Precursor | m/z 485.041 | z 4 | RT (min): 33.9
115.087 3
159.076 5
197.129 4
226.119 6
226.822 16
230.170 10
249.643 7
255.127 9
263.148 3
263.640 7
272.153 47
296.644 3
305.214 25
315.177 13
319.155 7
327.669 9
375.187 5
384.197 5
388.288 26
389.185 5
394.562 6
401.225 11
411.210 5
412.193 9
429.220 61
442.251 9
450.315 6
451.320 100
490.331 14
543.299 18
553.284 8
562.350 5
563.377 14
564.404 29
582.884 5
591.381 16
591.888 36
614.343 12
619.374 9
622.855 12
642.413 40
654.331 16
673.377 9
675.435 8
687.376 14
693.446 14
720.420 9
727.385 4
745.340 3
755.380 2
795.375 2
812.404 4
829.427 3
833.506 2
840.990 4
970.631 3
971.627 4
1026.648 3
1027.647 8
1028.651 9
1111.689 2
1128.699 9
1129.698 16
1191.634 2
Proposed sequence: TGRNPQTGK[+304.2071]EIK[+304.2071]
Confidence: 99%
Modifications: a TMTpro tag on K9 and a TMTpro tag on K12
Elemental formula: C71[13C]14H147N21[15N]4O25
Calculated mass: 1936.1351 Da
Intensity explained: 67%
Backbone bonds with an ion: 10 of 11
Observed mass: 1936.135 Da
Fragment ions:
b(2) 159.076
PQ internal 226.119
b(5)-NH3 2+ 255.127
b(5) 2+ 263.640
whole tag 305.214
b(3) 315.177
b(6)-NH3 2+ 319.155
b(6) 2+ 327.669
a(4) 401.225
b(4)-H2O 411.210
b(4)-NH3 412.193
b(4) 429.220
y(1) 451.320
GK[+304.2071] internal 490.331
K[+304.2071]E internal 562.350
y(4) 2+ 563.377
y(2) 564.404
y(5)-H2O 2+ 582.884
TGK[+304.2071] internal 591.381
y(5) 2+ 591.888
b(9)-NH3 2+ 614.343
GK[+304.2071]E internal 619.374
b(9) 2+ 622.855
y(6) 2+ 642.413
b(6) 654.331
y(3)-H2O 675.435
b(10) 2+ 687.376
y(3) 693.446
TGK[+304.2071]E internal 720.420
a(7) 727.385
b(7) 755.380
b(8)-NH3 795.375
b(8) 812.404

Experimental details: For digestion, trypsin was used. Measurements were performed with Orbitrap Fusion Lumos as the instrument.